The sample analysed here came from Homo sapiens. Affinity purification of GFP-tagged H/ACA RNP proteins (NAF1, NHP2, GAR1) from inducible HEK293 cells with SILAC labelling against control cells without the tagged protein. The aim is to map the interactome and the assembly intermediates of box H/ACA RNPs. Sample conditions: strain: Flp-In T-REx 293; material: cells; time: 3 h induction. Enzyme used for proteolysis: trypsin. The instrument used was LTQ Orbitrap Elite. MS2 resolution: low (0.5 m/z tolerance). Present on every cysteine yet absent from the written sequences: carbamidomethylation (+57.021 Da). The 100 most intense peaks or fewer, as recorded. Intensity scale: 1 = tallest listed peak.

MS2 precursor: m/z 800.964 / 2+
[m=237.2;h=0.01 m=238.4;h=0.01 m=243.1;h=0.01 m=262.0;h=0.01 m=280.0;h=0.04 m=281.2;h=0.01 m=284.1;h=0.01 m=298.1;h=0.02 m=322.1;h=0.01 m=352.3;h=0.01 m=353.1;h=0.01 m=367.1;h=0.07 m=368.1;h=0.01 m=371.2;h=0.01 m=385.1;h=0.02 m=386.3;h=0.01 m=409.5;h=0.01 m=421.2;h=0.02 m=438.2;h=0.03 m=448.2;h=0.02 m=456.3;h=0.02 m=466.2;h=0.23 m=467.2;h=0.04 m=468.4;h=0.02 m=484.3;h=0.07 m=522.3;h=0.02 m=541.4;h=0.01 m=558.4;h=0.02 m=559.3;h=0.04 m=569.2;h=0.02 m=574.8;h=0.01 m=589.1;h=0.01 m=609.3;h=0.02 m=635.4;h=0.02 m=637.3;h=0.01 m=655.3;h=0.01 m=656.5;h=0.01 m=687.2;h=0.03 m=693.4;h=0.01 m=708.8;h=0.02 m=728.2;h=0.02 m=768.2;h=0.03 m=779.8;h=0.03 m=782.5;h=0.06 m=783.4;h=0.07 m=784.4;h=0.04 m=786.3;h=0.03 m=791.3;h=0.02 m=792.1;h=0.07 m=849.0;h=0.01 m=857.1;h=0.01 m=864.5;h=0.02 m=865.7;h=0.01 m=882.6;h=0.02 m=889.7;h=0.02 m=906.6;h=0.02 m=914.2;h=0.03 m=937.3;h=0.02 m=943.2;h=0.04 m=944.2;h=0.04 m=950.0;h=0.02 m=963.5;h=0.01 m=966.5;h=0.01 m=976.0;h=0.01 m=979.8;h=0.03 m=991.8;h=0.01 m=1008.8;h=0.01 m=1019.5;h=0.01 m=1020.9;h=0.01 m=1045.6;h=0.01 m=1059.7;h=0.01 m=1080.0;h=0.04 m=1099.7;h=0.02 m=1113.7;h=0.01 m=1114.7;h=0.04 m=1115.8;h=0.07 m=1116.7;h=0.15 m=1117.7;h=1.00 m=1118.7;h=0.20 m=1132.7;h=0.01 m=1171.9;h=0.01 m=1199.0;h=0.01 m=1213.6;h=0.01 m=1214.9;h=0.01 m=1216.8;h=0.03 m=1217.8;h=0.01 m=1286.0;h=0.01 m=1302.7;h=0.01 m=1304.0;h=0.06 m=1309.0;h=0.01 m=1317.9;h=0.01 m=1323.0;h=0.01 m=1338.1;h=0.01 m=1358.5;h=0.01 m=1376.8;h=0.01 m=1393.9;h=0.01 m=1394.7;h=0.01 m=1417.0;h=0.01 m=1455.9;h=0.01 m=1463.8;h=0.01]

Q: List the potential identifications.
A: SPISVPGGSALISNLGK[Label:2H(4)] (secure, 99%)

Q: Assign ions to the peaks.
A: 1117.7 y12+ | 466.2 b5-H2O+ | 1118.7 y12+ M+1 | 484.3 b5+ | 792.1 prec-H2O++ | 367.1 b4-H2O+ | 782.5 b9+ | 467.2 b5-H2O+ M+1 | 1216.8 y13+ | 522.3 y5+ | 385.1 b4+ | 456.3 a5+ | 1099.7 y12-H2O+ | 889.7 y9-NH3+ | 368.1 b4-H2O+ M+1 | 386.3 b4+ M+1 | 1217.8 y13+ M+1

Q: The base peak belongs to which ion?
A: At m/z 1117.7 the ion is y12+, which denotes the last 12 residues (PGGSALISNLGK), charge 1+.

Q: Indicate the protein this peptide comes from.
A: Host cell factor 1 (HCFC1, P51610), residues 666 to 682.